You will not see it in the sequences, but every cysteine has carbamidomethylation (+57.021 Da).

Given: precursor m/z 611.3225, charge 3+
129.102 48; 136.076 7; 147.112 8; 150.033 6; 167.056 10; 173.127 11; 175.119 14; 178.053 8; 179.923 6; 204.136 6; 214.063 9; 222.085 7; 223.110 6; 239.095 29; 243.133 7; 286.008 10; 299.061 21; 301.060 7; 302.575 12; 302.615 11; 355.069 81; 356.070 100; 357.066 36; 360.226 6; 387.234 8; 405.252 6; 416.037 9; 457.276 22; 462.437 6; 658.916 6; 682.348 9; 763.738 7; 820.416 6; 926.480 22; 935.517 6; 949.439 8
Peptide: KYLPGM(ox)SIGFQHPNVK (probable, 90%)
Modified residues: oxidation on M6; Elemental formula: C84H130N22O22S; Calculated monoisotopic mass: 1830.9451 Da; Error: +0.3 ppm; Bonds covered: 5 of 15; From protein: PABS domain-containing protein (ASPBRDRAFT_194500, A0A1L9UP84); Position in protein: 128-143; Measured neutral mass: 1830.946 Da
Peak identities: 129.10 [y1-H2O] | 136.08 [Y immonium] | 147.11 [y1] | 360.23 [y3] | 387.23 [b3-H2O] | 405.25 [b3] | 457.28 [y4] | 926.48 [y8]

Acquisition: Organism of origin: Aspergillus brasiliensis CBS 101740. Conditions of this sample: strain: CBS 101740; material: conidia; treatment: untreated control; dose: 0 J/cm2. Protease: trypsin. Instrument for these spectra: Q Exactive HF.